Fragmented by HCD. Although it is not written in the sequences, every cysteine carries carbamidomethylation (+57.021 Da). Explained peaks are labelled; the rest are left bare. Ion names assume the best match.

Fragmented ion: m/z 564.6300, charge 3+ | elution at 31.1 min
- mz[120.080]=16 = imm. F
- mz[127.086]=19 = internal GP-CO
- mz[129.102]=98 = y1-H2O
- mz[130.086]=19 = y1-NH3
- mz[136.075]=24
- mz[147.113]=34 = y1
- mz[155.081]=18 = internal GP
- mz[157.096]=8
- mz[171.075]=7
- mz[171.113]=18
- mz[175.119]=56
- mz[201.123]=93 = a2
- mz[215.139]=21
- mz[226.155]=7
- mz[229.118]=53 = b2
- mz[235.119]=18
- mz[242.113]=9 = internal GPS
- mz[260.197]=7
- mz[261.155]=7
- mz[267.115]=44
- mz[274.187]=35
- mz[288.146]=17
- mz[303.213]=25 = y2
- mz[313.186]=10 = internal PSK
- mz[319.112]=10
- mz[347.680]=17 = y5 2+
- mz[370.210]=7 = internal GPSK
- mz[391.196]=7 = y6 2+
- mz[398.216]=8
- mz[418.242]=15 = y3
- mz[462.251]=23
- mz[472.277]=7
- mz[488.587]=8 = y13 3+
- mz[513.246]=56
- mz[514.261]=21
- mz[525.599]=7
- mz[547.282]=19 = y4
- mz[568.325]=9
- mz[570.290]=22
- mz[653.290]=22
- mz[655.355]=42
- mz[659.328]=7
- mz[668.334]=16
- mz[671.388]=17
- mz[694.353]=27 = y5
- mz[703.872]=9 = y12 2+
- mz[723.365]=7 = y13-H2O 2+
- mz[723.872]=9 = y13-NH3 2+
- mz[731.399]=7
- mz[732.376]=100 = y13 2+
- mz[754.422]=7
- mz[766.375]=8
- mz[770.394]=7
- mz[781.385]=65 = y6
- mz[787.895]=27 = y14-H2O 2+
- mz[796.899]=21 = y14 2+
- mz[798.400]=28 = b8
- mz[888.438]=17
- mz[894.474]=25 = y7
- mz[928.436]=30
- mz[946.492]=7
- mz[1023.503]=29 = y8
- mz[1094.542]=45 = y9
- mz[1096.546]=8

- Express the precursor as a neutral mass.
  Multiplying (m/z − 1.00728) by 3 gives a neutral mass of 1690.868 Da.

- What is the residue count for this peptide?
  15 residues in total.

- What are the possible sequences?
  VEGPSKAEISFEDRK (confidence 90%)